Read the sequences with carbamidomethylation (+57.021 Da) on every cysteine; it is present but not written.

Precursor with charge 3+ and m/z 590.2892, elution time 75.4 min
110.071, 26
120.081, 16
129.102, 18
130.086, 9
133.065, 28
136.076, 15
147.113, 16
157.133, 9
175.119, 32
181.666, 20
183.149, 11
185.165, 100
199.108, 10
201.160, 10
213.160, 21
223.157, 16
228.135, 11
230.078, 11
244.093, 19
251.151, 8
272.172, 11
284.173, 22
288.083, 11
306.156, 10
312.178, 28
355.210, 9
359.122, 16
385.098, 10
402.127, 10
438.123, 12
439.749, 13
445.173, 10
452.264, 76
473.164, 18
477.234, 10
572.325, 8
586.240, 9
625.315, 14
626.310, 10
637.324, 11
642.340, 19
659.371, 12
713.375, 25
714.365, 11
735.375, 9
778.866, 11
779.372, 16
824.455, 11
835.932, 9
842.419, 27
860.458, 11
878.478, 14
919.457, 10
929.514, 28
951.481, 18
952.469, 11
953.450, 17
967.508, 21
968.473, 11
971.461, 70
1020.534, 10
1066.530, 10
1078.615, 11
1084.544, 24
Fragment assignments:
mz,ion
147.113,y1
284.173,y2
355.210,y3
452.264,y4
642.340,y5
713.375,y6
842.419,y7
971.461,y8
1084.544,y9
213.160,b2
129.102,y1-H2O
130.086,y1-NH3
625.315,y5-NH3
953.450,y8-H2O
477.234,y8-H2O(2+)
1066.530,y9-H2O
185.165,a2
228.135,int. LN
230.078,int. ND
244.093,int. DGA
288.083,int. DDG
306.156,int. PAH
359.122,int. DDGA
402.127,int. NDDG
110.071,Imm-H
Peptide call: VLNDDGAIEEAW(kyn)PAHK
Assignment confidence: fairly high, 90%
PTMs: oxidation to kynurenine on W12; Formula: C77H117N21O27; Theoretical neutral mass: 1767.8428 Da; Precursor mass error: +1.7 ppm; Matched intensity: 53%; Bond coverage: 10 of 15; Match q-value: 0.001; From protein: Probable enoyl-CoA hydratase EchA6 (echA6, P9WNP1); Residues: 198-213; Observed mass: 1767.846 Da; Residues whose order the peaks leave open: V1-L2, N3-A7

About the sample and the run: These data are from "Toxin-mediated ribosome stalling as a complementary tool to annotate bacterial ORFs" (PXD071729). The biological material was derived from Mycobacterium tuberculosis H37Rv. The digestion used trypsin. Measured on Orbitrap Eclipse.